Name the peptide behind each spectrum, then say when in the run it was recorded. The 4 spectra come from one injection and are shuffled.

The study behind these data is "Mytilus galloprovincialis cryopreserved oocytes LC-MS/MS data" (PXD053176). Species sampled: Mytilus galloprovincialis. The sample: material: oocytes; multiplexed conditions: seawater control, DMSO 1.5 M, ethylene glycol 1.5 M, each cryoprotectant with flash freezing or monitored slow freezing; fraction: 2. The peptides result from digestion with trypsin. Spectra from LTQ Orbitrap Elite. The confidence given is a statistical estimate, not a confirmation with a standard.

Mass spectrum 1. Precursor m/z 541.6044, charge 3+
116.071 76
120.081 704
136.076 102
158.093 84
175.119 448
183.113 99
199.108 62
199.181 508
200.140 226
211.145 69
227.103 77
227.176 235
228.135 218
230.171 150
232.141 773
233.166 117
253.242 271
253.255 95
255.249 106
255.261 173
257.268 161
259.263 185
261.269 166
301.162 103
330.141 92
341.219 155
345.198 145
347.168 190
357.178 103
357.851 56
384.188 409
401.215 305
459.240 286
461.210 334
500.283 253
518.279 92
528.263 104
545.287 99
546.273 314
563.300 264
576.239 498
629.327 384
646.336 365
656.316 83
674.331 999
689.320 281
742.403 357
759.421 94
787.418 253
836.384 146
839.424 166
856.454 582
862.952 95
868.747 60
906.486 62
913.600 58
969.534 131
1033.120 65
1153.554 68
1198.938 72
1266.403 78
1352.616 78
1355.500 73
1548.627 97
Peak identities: 175.119: y1, 232.141: y2, 347.168: y3, 461.210: y4, 576.239: y5, 689.320: y6, 836.384: y7, 345.198: b1, 459.240: b2, 546.273: b3, 674.331: b4, 787.418: b5, 158.093: y1-NH3, 330.141: y3-NH3, 528.263: b3-H2O, 656.316: b4-H2O, 518.279: a3, 646.336: a4, 759.421: a5, 120.081: imm F, 230.171: tag ion
Potential peptides:
1. (tmt)-DNSQLFIN(deam)NN(deam)GR	90%
2. (tmt)-DNSQLFINN(deam)N(deam)GR	5%
Too few site-determining ions to place the modification firmly.
Eluted at 103.9 min

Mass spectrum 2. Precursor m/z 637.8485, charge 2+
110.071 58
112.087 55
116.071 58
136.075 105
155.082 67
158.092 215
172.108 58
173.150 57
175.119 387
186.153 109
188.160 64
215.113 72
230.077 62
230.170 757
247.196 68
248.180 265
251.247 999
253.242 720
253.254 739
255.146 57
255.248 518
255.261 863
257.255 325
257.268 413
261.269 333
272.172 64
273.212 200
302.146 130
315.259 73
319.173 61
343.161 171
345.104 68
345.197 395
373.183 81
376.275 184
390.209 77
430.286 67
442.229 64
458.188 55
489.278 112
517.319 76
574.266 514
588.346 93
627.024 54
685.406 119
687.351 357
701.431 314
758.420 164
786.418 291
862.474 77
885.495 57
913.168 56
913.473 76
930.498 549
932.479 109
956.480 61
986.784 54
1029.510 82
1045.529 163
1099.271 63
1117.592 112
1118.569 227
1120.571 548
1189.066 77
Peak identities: 175.119: y1, 319.173: y3, 390.209: y4, 489.278: y5, 588.346: y6, 701.431: y7, 930.498: y9, 345.197: b1, 574.266: b3, 687.351: b4, 786.418: b5, 885.495: b6, 158.092: y1-NH3, 215.113: y2-NH3, 302.146: y3-NH3, 373.183: y4-NH3, 913.473: y9-NH3, 758.420: a5, 343.161: int. NDL, 442.229: int. NDLV, 112.087: imm R-NH3, 230.170: tag ion
Potential peptides:
1. (tmt)-N(deam)NDLVVASGR	99%
Eluted at 81.3 min

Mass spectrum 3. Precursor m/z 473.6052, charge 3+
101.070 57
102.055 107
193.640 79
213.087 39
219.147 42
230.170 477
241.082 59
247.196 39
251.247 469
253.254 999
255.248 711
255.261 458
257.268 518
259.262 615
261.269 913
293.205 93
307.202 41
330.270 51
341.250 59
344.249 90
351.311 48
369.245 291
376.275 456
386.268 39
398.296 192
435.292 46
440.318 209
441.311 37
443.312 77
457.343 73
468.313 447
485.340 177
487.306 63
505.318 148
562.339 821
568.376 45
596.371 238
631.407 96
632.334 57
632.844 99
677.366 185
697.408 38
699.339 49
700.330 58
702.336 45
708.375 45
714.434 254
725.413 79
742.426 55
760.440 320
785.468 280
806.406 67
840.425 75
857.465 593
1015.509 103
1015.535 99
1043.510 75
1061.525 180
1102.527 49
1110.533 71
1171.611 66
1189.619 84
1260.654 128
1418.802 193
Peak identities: 376.275: y1, 505.318: y2, 562.339: y3, 677.366: y4, 806.406: y5, 386.268: b1, 193.640: b1++, 485.340: b2, 307.202: b3++, 857.465: b5, 487.306: y2-H2O, 1015.535: y7-H2O, 468.313: b2-NH3, 596.371: b3-NH3, 725.413: b4-NH3, 457.343: a2, 1418.802: p, 101.070: imm Q, 102.055: imm E, 230.170: tag ion
Potential peptides:
1. (tmt)-RVQEN(deam)GEK(tmt)	99%
Eluted at 44.7 min

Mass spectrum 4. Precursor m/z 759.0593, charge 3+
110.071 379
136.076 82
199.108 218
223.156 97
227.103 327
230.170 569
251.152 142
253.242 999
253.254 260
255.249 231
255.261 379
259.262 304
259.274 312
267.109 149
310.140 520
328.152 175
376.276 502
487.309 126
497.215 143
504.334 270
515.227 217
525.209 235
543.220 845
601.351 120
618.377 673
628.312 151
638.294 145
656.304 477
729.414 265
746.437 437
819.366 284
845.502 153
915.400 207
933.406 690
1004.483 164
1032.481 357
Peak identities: 376.276: y1, 504.334: y2, 618.377: y3, 746.437: y4, 845.502: y5, 543.220: b4, 656.304: b5, 819.366: b6, 933.406: b7, 1032.481: b8, 487.309: y2-NH3, 601.351: y3-NH3, 729.414: y4-NH3, 525.209: b4-H2O, 638.294: b5-H2O, 915.400: b7-H2O, 515.227: a4, 628.312: a5, 1004.483: a8, 199.108: int. PE-CO, 223.156: int. HI-CO, 227.103: int. PE, 251.152: int. HI, 267.109: int. EH, 310.140: int. PET-H2O, 328.152: int. PET, 110.071: imm H, 136.076: imm Y, 230.170: tag ion
Potential peptides:
1. EFEHIYNVPETAVQNQK(tmt)	99%
Eluted at 103.2 min